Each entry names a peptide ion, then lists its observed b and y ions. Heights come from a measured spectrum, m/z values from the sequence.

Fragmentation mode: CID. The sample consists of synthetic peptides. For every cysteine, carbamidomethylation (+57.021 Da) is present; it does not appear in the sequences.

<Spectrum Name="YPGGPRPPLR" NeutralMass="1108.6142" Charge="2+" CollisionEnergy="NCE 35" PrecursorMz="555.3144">
<mzs>175.119 261.123 318.145 368.235 375.166 385.256 396.746 425.256 468.259 472.219 473.783 482.309 628.320 638.410 725.373 735.462 792.484 849.505 935.510</mzs>
<intensities>30 5 3 7 6 2 16 35 7 2 34 68 35 1 1 4 4 8 100</intensities>
<label>"y1" "b2" "b3" "y6(2+)" "b4" "y3" "y7(2+)" "y8(2+)" "b9(2+)" "b5" "y9(2+)" "y4" "b6" "y5" "b7" "y6" "y7" "y8" "b9"</label>
</Spectrum>

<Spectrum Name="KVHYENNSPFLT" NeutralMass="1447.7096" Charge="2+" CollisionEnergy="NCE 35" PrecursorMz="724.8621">
<mzs>365.230 477.271 528.293 535.257 564.303 608.791 657.336 665.333 771.378 792.389 885.421 921.431 972.453 1084.495 1216.575 1221.553</mzs>
<intensities>2 6 3 3 2 26 8 100 1 2 4 2 14 3 4 2</intensities>
<label>"b3" "y4" "b4" "b9(2+)" "y5" "b10(2+)" "b5" "b11(2+)" "b6" "y7" "b7" "y8" "b8" "y9" "b10" "y10"</label>
</Spectrum>

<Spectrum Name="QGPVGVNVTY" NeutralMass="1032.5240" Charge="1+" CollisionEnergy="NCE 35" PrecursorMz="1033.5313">
<mzs>382.197 439.230 496.240 538.298 595.309 652.330 751.398 848.451 852.457 905.473</mzs>
<intensities>6 4 6 23 4 21 33 52 100 6</intensities>
<label>"y3" "b5" "y4" "b6" "y5" "y6" "y7" "y8" "b9" "y9"</label>
</Spectrum>